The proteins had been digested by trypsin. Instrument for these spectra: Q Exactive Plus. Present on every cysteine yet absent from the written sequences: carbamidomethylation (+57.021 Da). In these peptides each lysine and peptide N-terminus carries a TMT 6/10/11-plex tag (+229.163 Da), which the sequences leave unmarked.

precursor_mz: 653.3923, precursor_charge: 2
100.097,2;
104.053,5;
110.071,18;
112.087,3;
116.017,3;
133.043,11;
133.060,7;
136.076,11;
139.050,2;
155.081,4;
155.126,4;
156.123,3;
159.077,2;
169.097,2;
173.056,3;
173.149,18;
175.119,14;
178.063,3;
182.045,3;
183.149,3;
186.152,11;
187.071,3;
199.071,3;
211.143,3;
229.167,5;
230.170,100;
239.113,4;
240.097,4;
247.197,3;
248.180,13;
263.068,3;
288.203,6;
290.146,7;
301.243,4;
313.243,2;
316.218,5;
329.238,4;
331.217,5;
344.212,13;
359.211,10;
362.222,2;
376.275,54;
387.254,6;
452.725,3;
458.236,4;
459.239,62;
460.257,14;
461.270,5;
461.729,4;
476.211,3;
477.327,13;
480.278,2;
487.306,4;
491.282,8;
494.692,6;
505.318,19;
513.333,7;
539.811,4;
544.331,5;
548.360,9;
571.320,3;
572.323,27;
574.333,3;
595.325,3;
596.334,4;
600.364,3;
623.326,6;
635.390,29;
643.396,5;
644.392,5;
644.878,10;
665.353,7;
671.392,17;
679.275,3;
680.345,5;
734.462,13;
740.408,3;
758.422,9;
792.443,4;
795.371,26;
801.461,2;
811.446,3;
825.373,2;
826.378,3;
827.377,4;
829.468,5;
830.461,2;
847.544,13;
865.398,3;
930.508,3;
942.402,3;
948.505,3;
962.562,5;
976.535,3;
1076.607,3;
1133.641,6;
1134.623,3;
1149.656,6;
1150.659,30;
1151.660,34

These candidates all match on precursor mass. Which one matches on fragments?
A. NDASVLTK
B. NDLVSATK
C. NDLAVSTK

Selected: B, NDLVSATK.

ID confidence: very strong, 99%
Marked peaks: intact tag (230.17) | b2 (459.24) | y1 (376.28) | y4 (635.39) | b3 (572.32) | b4 (671.39) | y2 (477.33) | y5 (734.46) | y6 (847.54) | b1 (344.21) | precursor-NH3(2+) (644.88) | b5 (758.42) | y3 (548.36) | b6 (829.47) | precursor-H2O(2+) (644.39) | a3 (544.33) | y7 (962.56) | a1 (316.22) | a4 (643.40) | b5-H2O (740.41) | b6-H2O (811.45) | b7 (930.51) | a6 (801.46)